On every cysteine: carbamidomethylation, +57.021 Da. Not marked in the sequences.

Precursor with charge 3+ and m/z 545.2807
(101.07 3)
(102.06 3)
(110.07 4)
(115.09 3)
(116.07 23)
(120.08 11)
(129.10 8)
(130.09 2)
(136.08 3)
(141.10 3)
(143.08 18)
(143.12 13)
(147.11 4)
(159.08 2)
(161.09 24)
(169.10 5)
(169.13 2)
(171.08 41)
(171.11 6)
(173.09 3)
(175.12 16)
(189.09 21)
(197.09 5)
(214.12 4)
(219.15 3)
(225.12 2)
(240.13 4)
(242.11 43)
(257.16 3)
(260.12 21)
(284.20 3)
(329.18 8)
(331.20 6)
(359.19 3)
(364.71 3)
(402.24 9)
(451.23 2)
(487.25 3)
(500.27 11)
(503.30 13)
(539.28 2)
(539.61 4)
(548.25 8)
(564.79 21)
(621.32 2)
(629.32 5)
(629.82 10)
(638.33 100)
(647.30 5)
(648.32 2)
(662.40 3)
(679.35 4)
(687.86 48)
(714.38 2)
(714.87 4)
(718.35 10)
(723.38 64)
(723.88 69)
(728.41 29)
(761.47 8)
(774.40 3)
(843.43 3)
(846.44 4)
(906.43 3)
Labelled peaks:
y1: 175.12
y4: 402.24
y5: 503.30
y7: 728.41
y7^2+: 364.71
y8: 843.43
y9^2+: 500.27
y10^2+: 564.79
y11^2+: 638.33
y12^2+: 687.86
y13^2+: 723.38
b2: 189.09
b3: 260.12
b4: 359.19
b8: 906.43
y2-NH3: 257.16
y11-H2O^2+: 629.32
y11-NH3^2+: 629.82
y12-NH3^2+: 679.35
y13-H2O^2+: 714.38
y13-NH3^2+: 714.87
b2-H2O: 171.08
b3-H2O: 242.11
a2: 161.09
a4: 331.20
precursor-H2O^3+: 539.28
AV-CO internal: 143.12
TG internal: 159.08
AV internal: 171.11
TA internal: 173.09
TGAV internal: 329.18
FERD internal: 548.25
imm. Q: 101.07
imm. E: 102.06
imm. F: 120.08
precursor-H2O^3+ iso1: 539.61
y13^2+ iso1: 723.88
Rank 1: STAVFERDPQTGAVR (99%)
Mods: none | Elemental formula: C69H112N22O24 | Mass error: -1.0 ppm | Share of listed intensity explained: 82% | Bond coverage: 10 of 14 | Taxon: Burkholderia thailandensis

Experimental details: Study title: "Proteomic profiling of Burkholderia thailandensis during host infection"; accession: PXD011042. Organisms in this study: Homo sapiens and Burkholderia thailandensis. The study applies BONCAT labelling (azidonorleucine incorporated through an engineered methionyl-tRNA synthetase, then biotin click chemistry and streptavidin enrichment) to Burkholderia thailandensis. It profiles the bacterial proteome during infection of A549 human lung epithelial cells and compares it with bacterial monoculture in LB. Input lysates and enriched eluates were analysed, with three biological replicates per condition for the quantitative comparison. Digestion enzyme: trypsin. Run on Q Exactive.